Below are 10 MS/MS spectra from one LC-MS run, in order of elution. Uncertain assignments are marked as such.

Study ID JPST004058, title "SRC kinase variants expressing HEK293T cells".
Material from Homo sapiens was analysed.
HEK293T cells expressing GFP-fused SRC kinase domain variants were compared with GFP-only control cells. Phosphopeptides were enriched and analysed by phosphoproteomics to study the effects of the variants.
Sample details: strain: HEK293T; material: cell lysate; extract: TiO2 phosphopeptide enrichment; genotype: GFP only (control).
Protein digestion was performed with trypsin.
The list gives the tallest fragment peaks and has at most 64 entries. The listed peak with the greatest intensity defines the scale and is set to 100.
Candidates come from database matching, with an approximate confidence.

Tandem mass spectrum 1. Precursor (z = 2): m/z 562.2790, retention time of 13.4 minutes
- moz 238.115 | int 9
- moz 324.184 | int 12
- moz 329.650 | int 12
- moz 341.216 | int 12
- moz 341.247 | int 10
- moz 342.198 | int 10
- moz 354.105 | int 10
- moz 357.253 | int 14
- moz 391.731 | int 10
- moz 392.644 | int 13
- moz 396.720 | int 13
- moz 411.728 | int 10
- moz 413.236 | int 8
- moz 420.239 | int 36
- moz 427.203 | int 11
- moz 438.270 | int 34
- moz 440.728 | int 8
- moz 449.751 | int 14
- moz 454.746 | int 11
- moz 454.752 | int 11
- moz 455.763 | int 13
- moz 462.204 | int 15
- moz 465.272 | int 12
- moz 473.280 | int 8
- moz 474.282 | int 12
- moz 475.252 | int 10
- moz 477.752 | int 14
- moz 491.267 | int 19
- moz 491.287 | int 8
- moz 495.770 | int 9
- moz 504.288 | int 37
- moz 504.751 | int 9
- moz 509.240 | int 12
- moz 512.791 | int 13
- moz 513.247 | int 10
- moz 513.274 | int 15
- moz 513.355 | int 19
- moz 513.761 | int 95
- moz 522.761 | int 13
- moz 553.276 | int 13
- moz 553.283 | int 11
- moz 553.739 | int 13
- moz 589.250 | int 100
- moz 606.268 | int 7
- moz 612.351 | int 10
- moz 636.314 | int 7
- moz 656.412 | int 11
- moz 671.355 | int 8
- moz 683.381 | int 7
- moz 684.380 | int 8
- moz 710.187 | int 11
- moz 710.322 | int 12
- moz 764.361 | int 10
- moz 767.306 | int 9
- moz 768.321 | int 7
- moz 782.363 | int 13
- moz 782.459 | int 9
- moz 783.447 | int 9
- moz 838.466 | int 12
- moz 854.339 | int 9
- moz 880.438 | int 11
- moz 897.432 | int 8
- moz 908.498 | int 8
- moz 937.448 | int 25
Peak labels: y(3) +PLK = 357.253, y(4) +R = 513.355, y(7) +S[Phospho]QE = 937.448, b(3) +VSS[Phospho] = 354.105, b(6) +QER = 767.306, y(7)-H3PO4^2+ = 420.239, precursor-H2O^2+ = 553.276
Sequence: VSS[Phospho]QERPLK
Estimated confidence: 90%
Competing matches: -

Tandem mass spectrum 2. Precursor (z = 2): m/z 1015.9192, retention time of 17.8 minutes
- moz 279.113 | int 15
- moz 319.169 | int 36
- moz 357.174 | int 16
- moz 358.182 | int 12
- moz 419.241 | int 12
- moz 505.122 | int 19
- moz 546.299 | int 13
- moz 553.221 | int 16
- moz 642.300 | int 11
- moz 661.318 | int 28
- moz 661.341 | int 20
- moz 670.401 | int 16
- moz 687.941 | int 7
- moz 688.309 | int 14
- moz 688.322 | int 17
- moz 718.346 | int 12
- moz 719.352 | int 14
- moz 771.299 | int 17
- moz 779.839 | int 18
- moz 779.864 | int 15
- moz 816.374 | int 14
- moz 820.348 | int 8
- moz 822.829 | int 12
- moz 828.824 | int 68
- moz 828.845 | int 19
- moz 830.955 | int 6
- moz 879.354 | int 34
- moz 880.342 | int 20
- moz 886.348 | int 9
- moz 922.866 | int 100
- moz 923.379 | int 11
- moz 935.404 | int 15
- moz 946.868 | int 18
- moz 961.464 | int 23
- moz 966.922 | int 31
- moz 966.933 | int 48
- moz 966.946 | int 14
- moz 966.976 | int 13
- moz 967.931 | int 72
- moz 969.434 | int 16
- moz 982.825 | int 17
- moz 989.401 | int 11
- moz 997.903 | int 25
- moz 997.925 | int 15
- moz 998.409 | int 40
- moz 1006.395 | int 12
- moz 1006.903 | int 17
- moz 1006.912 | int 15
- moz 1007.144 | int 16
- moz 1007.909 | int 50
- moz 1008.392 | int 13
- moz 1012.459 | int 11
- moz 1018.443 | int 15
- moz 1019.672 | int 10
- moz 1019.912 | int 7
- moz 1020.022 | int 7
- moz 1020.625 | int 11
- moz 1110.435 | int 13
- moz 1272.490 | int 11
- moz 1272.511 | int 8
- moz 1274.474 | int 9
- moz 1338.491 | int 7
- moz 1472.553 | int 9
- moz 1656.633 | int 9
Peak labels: y(3) +GSR = 319.169, y(6) +GAV = 546.299, y(7) +D = 661.318, y(8) +G = 718.346, y(13) = 1272.490, y(15) +EA = 1472.553, y(17) +PS = 1656.633, y(17)^2+ = 828.824, y(18)^2+ +T = 879.354, y(19)^2+ +S = 922.866, b(7) = 688.309, b(9) +AG = 816.374, y(11)-H2O = 1110.435, y(16)-H2O^2+ = 771.299, y(17)-H3PO4^2+ = 779.839, b(4)-H2O = 357.174, b(14)-H3PO4 = 1272.511, precursor-H3PO4^2+ = 966.933, precursor-H2O^2+ = 1006.912
Sequence: SVSTPSEAGSQDS[Phospho]GDGAVGSR
Estimated confidence: 85%
Competing matches: SVSTPSEAGS[Phospho]QDSGDGAVGSR 15%
Positional isomers that this scan does not fully resolve.

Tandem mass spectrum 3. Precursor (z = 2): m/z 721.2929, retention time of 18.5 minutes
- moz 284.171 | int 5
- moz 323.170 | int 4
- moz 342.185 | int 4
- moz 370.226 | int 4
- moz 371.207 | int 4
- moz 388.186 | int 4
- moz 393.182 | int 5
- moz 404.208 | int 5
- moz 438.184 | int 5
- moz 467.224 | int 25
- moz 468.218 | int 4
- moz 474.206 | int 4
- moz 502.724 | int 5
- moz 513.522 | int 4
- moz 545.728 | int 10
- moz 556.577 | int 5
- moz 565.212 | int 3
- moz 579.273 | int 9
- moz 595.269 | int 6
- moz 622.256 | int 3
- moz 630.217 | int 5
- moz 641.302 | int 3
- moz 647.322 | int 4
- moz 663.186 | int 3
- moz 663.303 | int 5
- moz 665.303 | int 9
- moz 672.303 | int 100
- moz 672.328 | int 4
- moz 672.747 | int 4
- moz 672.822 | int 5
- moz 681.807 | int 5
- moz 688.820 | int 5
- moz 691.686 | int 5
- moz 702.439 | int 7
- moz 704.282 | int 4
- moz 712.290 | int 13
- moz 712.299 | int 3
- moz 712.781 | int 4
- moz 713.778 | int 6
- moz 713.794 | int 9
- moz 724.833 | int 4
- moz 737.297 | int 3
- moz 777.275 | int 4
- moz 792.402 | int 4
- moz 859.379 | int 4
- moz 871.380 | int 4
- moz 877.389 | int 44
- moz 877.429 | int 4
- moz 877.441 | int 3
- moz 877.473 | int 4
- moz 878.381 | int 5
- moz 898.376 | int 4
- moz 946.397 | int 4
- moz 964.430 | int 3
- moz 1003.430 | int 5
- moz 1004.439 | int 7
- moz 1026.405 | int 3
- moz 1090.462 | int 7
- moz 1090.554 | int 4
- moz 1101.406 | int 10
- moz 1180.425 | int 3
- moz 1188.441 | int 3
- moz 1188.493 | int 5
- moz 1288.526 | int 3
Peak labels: y(6) = 665.303, y(8) +PD = 877.389, y(10) +GS[Phospho] = 1101.406, y(11) +S = 1188.441, b(6) = 565.212, b(8) +PD = 777.275, b(12) = 1180.425, y(8)-H2O = 859.379, y(9)-H3PO4 = 946.397, y(10)-H3PO4 = 1003.430, y(11)-H3PO4 = 1090.462, y(11)-H3PO4^2+ = 545.728, y(12)-H3PO4^2+ = 595.269, b(4)-H2O = 323.170, b(6)-H3PO4 = 467.224, precursor-H3PO4^2+ = 672.303, precursor-H2O^2+ = 712.290, precursor-NH3^2+ = 712.781
Sequence: GPVSGS[Phospho]PDSMNASR
Estimated confidence: 95%
Competing matches: -

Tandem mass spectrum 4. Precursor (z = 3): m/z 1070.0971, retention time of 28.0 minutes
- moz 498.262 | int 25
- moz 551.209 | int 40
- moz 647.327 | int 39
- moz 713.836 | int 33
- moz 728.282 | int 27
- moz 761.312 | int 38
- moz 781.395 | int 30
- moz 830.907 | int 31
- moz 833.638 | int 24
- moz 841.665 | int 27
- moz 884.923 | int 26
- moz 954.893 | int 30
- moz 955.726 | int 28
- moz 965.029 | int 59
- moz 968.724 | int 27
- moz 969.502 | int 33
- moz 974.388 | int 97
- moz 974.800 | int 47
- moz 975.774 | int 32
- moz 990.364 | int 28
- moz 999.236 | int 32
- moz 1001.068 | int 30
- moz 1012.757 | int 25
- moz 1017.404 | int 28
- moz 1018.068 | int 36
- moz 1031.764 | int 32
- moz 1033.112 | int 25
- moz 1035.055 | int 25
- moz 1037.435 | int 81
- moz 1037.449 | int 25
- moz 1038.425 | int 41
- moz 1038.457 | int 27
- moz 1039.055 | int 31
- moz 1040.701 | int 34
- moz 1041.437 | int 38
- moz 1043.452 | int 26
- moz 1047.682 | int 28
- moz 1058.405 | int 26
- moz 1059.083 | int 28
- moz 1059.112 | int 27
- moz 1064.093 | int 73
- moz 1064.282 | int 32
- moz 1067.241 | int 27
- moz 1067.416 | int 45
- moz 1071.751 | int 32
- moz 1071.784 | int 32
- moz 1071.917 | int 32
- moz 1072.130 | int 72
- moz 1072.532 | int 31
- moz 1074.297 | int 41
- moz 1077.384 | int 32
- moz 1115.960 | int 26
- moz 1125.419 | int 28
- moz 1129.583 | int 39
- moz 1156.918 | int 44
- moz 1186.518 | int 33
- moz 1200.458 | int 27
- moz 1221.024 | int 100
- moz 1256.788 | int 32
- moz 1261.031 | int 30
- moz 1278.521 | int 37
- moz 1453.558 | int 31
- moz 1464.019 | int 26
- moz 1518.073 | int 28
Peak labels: no ion series assigned
Sequence: unassigned

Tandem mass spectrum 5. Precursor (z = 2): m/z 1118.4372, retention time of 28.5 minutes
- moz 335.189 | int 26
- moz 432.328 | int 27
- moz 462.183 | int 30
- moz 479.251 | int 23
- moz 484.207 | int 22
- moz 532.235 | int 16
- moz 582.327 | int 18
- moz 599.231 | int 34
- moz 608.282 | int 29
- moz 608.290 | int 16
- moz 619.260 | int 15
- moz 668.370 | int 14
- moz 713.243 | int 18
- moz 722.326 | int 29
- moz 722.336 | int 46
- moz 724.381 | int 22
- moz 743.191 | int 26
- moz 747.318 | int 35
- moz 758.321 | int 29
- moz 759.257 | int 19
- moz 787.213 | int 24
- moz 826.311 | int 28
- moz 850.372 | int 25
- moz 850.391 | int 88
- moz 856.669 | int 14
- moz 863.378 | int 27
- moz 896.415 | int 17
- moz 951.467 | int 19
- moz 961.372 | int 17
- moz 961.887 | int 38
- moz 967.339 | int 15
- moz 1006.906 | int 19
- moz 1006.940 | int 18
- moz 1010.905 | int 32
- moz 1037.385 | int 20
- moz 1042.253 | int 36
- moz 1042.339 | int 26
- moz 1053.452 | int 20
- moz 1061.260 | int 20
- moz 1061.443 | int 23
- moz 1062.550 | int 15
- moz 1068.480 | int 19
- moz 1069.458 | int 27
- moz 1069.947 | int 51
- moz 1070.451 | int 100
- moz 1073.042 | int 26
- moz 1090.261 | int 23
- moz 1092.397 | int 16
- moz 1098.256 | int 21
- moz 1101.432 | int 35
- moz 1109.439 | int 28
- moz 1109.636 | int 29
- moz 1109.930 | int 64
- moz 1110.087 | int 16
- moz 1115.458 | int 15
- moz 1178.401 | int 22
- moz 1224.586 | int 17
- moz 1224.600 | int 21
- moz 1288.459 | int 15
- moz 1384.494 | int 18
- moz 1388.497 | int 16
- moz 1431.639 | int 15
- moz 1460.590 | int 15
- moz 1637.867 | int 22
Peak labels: y(3) +STK = 335.189, y(5) +GS = 479.251, y(6) +E = 608.290, y(7) +N = 722.336, y(8) +Q = 850.391, y(10) +LV = 1062.550, y(13) +S[Phospho]AC[Carbamidomethyl] = 1460.590, y(16)^2+ +WDC[Carbamidomethyl] = 961.372, precursor-H3PO4^2+ = 1069.458, precursor-H2O^2+ = 1109.439, precursor-NH3^2+ = 1109.930
Sequence: EGQWDC[Carbamidomethyl]S[Phospho]AC[Carbamidomethyl]LVQNEGSSTK
Estimated confidence: 90%
Competing matches: -

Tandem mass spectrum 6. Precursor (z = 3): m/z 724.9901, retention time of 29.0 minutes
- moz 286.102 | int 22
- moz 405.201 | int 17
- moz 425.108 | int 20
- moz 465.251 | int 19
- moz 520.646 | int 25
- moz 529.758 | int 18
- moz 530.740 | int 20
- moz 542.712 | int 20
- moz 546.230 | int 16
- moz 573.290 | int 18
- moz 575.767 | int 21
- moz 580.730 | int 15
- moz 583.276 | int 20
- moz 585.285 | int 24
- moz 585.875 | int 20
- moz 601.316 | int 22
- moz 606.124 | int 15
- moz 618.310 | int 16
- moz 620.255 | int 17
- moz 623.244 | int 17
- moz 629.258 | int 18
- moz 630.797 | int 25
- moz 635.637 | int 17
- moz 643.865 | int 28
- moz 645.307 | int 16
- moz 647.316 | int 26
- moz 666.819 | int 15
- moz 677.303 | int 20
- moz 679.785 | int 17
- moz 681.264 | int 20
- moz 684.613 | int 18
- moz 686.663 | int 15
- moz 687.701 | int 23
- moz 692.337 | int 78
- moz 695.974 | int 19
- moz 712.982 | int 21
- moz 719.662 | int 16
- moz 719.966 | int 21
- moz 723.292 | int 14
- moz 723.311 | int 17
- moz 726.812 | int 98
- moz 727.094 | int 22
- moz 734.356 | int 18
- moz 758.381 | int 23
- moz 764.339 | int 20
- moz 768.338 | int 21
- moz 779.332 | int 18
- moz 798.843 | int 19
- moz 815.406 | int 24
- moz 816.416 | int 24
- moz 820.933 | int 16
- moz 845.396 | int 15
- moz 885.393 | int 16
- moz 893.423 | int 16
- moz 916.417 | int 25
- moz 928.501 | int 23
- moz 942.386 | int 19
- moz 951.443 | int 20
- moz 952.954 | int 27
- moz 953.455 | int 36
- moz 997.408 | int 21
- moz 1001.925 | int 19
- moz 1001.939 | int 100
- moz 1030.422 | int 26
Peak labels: y(3) +EEK = 405.201, y(5) +EL = 647.316, y(6) +S = 734.356, y(10)^2+ = 623.244, y(11)^2+ +L = 679.785, y(17)^2+ = 1001.939, b(8) = 815.406, b(9) +L = 928.501, y(7)-NH3 = 845.396, y(9)-H2O^2+ = 530.740, y(11)-H3PO4^2+ = 630.797, y(17)-H3PO4^2+ = 952.954, precursor-H3PO4^3+ = 692.337, b(8) M+1 = 816.416, y(17)-H3PO4^2+ M+1 = 953.455
Sequence: AVTSGHYVLS[Phospho]ESQSELEEK
Estimated confidence: 55%
Competing matches: AVTSGHYVLSES[Phospho]QSELEEK 35%
Positional isomers that this scan does not fully resolve.

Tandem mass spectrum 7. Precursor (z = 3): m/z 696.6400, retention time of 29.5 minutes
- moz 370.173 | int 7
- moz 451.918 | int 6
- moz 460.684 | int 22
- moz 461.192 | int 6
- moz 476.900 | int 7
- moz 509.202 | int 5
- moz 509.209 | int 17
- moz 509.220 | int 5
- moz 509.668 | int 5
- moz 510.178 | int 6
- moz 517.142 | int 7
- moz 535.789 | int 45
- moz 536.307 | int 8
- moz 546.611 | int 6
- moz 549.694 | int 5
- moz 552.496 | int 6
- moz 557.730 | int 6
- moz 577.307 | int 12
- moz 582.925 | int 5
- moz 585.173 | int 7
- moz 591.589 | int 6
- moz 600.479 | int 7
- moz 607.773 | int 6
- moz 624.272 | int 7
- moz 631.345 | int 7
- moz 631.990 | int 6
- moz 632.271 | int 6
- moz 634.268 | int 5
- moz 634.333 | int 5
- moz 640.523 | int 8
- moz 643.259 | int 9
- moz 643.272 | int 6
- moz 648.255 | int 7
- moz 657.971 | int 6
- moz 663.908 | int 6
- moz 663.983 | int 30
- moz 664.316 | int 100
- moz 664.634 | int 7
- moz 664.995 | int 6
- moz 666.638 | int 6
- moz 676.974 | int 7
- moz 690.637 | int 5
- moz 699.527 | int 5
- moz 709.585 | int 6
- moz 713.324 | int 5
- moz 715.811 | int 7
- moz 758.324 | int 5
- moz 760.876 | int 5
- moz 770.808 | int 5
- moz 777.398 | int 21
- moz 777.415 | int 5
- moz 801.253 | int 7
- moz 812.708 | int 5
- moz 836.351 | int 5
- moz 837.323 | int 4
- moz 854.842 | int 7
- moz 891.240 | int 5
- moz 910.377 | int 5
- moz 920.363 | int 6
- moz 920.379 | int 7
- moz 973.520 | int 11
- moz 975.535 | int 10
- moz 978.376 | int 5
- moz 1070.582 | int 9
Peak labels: y(6) = 664.316, y(7) +I = 777.398, y(9) +PV = 973.520, y(10) +P = 1070.582, y(10)^2+ = 535.789, b(8) = 837.323, b(9)^2+ +T[Phospho] = 509.668, y(11)-H3PO4^2+ = 577.307, y(12)-H3PO4^2+ = 634.333, b(6)-H2O = 648.255, b(8)-H3PO4^2+ = 370.173, b(9)-H3PO4 = 920.363, b(9)-H3PO4^2+ = 460.684, b(10)-H3PO4^2+ = 509.209, b(10)-NH3^2+ = 549.694, b(11)-H3PO4^2+ = 557.730, b(16)-NH3^2+ = 854.842, precursor-H3PO4^3+ = 663.983, precursor-H2O^3+ = 690.637
Sequence: SGRS[Phospho]PTGNT[Phospho]PPVIDSVSEK
Estimated confidence: 65%
Competing matches: S[Phospho]GRSPTGNT[Phospho]PPVIDSVSEK 15%; SGRSPT[Phospho]GNT[Phospho]PPVIDSVSEK 5%
Positional isomers that this scan does not fully resolve.

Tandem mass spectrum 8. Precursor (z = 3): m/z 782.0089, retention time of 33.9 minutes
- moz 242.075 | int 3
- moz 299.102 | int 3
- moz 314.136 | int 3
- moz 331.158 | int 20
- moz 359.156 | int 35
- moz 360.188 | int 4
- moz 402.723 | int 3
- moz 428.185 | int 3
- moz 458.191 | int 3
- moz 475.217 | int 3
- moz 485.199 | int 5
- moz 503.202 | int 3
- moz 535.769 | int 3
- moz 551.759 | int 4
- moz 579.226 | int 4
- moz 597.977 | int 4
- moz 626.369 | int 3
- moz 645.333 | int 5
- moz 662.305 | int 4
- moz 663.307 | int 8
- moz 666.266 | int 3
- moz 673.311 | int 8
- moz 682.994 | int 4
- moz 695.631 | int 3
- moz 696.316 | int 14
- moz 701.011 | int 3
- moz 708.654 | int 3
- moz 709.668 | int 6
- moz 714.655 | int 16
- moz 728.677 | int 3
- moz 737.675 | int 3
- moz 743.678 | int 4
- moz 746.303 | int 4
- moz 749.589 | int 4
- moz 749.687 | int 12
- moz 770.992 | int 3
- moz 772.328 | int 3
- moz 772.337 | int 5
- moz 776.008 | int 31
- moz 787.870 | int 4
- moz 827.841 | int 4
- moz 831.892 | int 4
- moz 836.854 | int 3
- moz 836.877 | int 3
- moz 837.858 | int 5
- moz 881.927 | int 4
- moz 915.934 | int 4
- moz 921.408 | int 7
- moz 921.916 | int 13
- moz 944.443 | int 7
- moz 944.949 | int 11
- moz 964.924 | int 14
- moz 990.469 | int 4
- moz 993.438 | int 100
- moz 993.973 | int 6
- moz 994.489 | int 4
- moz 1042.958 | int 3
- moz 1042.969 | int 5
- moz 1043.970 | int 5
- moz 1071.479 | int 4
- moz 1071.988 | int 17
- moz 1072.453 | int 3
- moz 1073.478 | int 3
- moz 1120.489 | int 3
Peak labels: y(16)^2+ = 921.408, y(17)^2+ +S = 964.924, y(18)^2+ +G = 993.438, y(19)^2+ +V = 1042.969, y(20)^2+ +G = 1071.479, y(20)^3+ = 714.655, b(4) = 359.156, b(8) = 673.311, y(14)-NH3^2+ = 827.841, y(17)-H3PO4^2+ = 915.934, y(18)-H3PO4^2+ = 944.443, y(19)-H3PO4^2+ = 993.973, b(3)-H2O = 242.075, b(6)-H2O = 485.199, precursor-H2O^3+ = 776.008, int(EAQE) = 458.191, y(16)^2+ M+1 = 921.916, y(18)-H3PO4^2+ M+1 = 944.949
Sequence: DSGVGSGLEAQESWERLS[Phospho]DGGK
Estimated confidence: 60%
Competing matches: DSGVGSGLEAQES[Phospho]WERLSDGGK 30%
Positional isomers that this scan does not fully resolve.

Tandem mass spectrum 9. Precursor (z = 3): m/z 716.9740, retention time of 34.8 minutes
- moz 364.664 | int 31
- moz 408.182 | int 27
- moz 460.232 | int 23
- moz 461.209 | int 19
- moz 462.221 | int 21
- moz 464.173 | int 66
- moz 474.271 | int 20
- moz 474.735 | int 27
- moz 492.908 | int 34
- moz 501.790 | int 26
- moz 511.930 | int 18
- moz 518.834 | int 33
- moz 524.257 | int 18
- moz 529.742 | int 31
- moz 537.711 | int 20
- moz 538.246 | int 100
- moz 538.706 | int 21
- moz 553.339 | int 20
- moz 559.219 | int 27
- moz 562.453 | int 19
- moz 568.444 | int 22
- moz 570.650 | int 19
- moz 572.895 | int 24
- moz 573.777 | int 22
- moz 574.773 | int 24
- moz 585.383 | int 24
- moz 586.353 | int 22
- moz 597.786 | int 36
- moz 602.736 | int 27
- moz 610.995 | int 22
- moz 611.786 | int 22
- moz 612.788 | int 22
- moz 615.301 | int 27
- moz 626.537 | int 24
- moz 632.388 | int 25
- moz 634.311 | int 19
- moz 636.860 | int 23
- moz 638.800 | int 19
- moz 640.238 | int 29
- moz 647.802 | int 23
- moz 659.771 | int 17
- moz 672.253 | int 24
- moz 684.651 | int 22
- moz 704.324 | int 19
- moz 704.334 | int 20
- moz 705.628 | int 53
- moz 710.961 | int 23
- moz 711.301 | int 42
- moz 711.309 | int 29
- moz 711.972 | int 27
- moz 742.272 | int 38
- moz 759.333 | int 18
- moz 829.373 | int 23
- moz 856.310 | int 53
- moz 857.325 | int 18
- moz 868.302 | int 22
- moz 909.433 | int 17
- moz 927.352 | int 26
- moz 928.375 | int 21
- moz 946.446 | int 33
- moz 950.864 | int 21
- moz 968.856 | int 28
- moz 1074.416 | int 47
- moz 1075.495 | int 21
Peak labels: y(6) = 742.272, y(7) +N = 856.310, y(8) +A = 927.352, y(8)^2+ = 464.173, y(9) +F = 1074.416, y(9)^2+ = 537.711, b(4) = 474.271, b(8) = 946.446, b(9) +E = 1075.495, b(9)^2+ = 538.246, b(10)^2+ +F = 611.786, b(12)^2+ +AN = 704.324, y(8)-H3PO4 = 829.373, b(9)-NH3^2+ = 529.742, b(11)-NH3^2+ = 638.800, precursor-H2O^3+ = 710.961, precursor-NH3^3+ = 711.301
Sequence: TPFKDEIDEFANSPS[Phospho]EDK
Estimated confidence: 55%
Competing matches: TPFKDEIDEFANS[Phospho]PSEDK 35%
Positional isomers that this scan does not fully resolve.

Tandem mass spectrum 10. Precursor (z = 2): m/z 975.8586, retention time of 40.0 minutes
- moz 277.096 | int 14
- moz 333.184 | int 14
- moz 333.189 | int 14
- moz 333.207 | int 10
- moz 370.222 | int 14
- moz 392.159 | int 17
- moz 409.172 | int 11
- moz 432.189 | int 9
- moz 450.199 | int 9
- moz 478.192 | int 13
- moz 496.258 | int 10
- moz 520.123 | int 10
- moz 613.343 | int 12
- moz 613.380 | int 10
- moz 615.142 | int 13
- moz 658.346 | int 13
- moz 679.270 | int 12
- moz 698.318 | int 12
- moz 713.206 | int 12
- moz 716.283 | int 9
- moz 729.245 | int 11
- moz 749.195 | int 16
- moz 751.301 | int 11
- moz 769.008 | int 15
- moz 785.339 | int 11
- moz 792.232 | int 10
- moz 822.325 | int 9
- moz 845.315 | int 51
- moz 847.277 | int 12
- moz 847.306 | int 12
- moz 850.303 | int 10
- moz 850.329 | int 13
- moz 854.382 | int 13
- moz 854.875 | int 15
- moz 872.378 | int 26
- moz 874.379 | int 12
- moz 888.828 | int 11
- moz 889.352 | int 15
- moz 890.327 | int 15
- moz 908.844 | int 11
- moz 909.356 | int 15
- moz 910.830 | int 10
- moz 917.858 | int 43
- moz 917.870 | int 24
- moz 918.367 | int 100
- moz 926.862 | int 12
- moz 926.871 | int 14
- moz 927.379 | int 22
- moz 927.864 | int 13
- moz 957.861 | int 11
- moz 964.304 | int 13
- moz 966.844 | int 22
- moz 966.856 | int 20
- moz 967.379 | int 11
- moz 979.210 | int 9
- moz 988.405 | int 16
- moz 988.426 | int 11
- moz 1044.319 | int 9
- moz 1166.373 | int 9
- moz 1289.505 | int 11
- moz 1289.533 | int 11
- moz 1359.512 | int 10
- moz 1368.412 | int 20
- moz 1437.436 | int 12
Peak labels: y(2) +WK = 333.189, y(3) +Y = 496.258, y(5) +DS = 698.318, y(6) +S = 785.339, y(7) +S = 872.378, y(13)^2+ = 845.315, y(14)^2+ +S = 888.828, b(4) = 409.172, b(8) = 964.304, b(10) +DS = 1166.373, b(12) +SD = 1368.412, y(7)-H2O = 854.382, y(11)-H3PO4^2+ = 679.270, b(5)-H2O = 478.192, b(7)-H3PO4 = 751.301, b(13)-H2O = 1437.436, precursor-H3PO4^2+ = 926.871, precursor-H2O^2+ = 966.856, precursor-H3PO4^2+ M+1 = 927.379
Sequence: SSSFSS[Phospho]WDDSSDSYWK
Estimated confidence: 70%
Competing matches: SSSFS[Phospho]SWDDSSDSYWK 20%
Positional isomers that this scan does not fully resolve.